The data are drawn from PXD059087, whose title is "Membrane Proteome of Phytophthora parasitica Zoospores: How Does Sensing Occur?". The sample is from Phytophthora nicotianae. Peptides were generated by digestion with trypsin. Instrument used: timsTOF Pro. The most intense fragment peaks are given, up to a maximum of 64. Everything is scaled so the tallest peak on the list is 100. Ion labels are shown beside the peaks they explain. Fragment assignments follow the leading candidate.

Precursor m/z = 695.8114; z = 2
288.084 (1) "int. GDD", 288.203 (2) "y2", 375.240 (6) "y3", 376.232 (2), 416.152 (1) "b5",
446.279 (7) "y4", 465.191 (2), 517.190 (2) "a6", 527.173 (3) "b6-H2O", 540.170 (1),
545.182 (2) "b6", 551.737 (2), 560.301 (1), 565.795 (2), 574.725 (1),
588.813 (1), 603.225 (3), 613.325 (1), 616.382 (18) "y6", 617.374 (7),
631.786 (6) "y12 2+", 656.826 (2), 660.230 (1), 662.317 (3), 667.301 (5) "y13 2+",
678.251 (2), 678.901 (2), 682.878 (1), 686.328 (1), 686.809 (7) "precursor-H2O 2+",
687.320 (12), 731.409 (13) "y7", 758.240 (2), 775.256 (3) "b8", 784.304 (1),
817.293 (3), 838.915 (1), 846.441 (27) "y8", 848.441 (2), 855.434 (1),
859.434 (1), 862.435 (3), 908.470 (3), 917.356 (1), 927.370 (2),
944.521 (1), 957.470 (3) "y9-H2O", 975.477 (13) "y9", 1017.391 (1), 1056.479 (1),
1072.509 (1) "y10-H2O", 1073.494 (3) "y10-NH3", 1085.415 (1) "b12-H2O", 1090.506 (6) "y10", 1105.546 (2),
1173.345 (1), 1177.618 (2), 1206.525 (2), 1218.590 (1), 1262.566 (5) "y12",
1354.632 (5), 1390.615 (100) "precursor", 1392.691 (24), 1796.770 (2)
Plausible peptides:
1. GAGDDEDDGLASLR (0.99)
Modified residues: none
Molecular formula: C54H87N17O26
Monoisotopic mass: 1389.6008 Da
Precursor error: +5.3 ppm
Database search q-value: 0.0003
Stretches of unproven order: G3-D4, G9-L10, L13-R14